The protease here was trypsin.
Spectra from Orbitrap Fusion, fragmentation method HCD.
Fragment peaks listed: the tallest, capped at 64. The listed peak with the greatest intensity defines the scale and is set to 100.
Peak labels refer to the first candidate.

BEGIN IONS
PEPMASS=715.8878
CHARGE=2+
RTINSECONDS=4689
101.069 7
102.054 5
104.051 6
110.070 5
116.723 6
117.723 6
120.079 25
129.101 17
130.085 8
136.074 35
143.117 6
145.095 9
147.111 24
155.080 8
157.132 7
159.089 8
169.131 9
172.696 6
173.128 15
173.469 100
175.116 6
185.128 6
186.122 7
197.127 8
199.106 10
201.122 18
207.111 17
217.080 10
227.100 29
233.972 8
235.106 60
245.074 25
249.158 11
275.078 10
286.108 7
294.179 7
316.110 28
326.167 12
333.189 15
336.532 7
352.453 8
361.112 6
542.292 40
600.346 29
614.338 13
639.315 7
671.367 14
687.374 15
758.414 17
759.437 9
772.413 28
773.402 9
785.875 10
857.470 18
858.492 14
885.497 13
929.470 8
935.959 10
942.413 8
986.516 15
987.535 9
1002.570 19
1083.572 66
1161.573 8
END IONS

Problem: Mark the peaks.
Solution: 102.054 [imm E]; 129.101 [y1-18]; 130.085 [y1-17]; 136.074 [imm Y]; 147.111 [y1]; 159.089 [imm W]; 207.111 [a2]; 235.106 [b2]; 326.167 [int PEV]; 333.189 [y2]; 542.292 [y10(2+)]; 600.346 [y5]; 687.374 [y6]; 758.414 [y7]; 857.470 [y8]; 986.516 [y9]; 1083.572 [y10]

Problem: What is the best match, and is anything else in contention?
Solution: YAIPEVASPGIWK (prob. 0.99)
Likely also present: GGC(cam)EAIVDTGTSLITGPAAEVK [z=3] - 275.078 [b3]; 671.367 [y7]; 772.413 [y8]; 885.497 [y9]